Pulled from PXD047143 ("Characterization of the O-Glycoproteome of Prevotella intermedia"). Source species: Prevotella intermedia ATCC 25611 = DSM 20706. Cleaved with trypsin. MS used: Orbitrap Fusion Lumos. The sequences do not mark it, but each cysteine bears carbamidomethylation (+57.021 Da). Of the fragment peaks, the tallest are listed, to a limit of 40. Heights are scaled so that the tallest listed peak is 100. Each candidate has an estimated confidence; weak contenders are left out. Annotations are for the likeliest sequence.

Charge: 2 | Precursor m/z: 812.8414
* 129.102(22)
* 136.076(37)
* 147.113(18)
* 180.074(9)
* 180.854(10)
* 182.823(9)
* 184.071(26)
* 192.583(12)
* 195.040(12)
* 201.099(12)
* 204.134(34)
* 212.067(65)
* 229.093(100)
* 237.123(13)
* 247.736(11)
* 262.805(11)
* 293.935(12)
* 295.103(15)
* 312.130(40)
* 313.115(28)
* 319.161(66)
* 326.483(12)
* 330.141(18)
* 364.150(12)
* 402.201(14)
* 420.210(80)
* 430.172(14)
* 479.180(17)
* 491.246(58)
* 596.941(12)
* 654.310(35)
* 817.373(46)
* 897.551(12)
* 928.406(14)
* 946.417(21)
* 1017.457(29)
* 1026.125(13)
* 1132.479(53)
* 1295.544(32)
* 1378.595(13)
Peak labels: 129.102 is y(1)-H2O | 136.076 is imm Y | 147.113 is y(1) | 201.099 is a(2) | 204.134 is y(2) | 212.067 is b(2)-NH3 | 229.093 is b(2) | 312.130 is b(3)-H2O | 313.115 is b(3)-NH3 | 319.161 is y(3) | 330.141 is b(3) | 364.150 is int(AEY) | 402.201 is y(4)-H2O | 420.210 is y(4) | 479.180 is int(YDAE) | 491.246 is y(5) | 654.310 is y(6) | 817.373 is y(7) | 928.406 is y(8)-H2O | 946.417 is y(8) | 1017.457 is y(9) | 1132.479 is y(10) | 1295.544 is y(11)
Suggested sequence: NNTYDAEYYATN(deam)GK
Certainty: confident, 99%
Chemical formula: C70H97N17O28 | Theoretical neutral mass: 1623.6689 Da | Precursor mass error: -0.4 ppm | Matched intensity: 80% | Backbone bonds with an ion: 12 of 13 | Precursor neutral mass: 1623.668 Da | Residues whose order the peaks leave open: none